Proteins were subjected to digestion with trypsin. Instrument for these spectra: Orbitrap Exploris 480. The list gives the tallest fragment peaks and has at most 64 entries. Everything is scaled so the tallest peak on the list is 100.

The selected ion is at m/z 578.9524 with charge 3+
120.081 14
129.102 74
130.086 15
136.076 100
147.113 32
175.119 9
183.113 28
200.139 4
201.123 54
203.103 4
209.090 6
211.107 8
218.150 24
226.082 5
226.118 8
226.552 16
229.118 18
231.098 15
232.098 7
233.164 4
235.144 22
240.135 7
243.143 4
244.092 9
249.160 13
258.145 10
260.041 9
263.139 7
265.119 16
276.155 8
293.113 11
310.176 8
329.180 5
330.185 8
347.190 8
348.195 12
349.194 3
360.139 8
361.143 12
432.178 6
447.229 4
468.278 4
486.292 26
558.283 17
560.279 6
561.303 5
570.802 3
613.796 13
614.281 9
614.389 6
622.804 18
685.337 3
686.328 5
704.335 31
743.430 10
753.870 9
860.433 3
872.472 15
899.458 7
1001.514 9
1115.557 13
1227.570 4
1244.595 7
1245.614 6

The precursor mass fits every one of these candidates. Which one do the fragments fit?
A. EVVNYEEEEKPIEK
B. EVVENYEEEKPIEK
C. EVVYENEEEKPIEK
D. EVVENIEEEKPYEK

C
b and y ions matched to peaks: 10 for A, 10 for B, 14 for C and 5 for D.

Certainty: 0.99
Annotation: 136.076 is imm Y; 129.102 is y1-H2O; 201.123 is a2; 147.113 is y1; 704.335 is y11^2; 486.292 is y4; 235.144 is internal-VY-CO; 622.804 is y10^2; 229.118 is b2; 558.283 is y9^2; 265.119 is internal-YE-CO; 130.086 is y1-NH3; 872.472 is y7; 1115.557 is y9; 613.796 is y10-H2O^2; 293.113 is internal-YE; 258.145 is y2-H2O; 743.430 is y6; 753.870 is y12^2; 244.092 is internal-EN; 1001.514 is y8; 211.107 is b2-H2O; 276.155 is y2; 310.176 is b3-H2O; 263.139 is internal-VY; 1244.595 is y10; 614.389 is y5; 226.082 is internal-EN-H2O; 1227.570 is y10-NH3; 468.278 is y4-H2O